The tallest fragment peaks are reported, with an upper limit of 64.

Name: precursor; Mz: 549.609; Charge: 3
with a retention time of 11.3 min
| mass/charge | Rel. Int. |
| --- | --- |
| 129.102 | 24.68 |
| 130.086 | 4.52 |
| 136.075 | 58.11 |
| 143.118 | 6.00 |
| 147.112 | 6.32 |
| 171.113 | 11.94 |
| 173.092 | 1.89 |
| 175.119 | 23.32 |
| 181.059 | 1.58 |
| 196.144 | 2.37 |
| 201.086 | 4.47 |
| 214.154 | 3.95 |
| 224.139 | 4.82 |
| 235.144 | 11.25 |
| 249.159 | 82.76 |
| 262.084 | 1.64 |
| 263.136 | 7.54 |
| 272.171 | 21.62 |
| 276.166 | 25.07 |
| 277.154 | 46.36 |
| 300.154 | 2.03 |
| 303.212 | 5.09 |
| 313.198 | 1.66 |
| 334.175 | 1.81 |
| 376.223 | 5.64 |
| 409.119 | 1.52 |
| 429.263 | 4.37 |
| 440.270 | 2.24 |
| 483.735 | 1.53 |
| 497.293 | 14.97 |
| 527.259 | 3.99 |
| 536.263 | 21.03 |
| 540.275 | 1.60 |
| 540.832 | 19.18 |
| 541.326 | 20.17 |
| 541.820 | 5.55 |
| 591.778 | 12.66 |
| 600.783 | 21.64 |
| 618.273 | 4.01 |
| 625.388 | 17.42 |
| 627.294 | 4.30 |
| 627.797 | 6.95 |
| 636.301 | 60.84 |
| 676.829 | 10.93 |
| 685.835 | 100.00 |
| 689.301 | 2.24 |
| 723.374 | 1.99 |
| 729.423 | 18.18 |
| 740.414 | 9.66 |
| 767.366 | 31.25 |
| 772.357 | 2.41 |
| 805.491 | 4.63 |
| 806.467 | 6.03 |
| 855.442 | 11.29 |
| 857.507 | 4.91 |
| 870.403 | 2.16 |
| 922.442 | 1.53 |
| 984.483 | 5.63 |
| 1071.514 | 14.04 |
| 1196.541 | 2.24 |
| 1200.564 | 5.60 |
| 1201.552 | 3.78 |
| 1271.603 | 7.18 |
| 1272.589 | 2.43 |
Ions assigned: {"y1": 175.119, "y2": 303.212, "y3": 440.270, "y4": 497.293, "y5": 625.388, "y5++": 313.198, "y6": 740.414, "y7": 855.442, "y8": 984.483, "y9": 1071.514, "y9++": 536.263, "y10": 1200.564, "y10++": 600.783, "y11": 1271.603, "y11++": 636.301, "y12++": 685.835, "y13++": 767.366, "b2": 277.154, "b3": 376.223, "y9-H2O++": 527.259, "y10-H2O++": 591.778, "y11-H2O++": 627.294, "y12-H2O++": 676.829, "a2": 249.159, "int VA-CO": 143.118, "int VA": 171.113, "int AE-CO": 173.092, "int AE": 201.086, "int VAE": 300.154, "int YVA": 334.175, "Imm-Y": 136.075}
Assignment: IYVAESEDDKGHKR 0.99
Modified residues: none; Molecular formula: C70H111N21O25; Calculated monoisotopic mass: 1645.8060 Da; Intensity explained: 72%; Backbone bonds with an ion: 13 of 13; Measured neutral mass: 1645.805 Da; Residues whose order the peaks leave open: none

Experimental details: Species sampled: Nasonia vitripennis. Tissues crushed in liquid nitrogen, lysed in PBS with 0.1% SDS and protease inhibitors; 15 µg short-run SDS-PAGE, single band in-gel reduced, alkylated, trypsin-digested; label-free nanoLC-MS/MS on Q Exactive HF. Digestion of the proteins employed trypsin. Acquisition instrument: Q Exactive HF.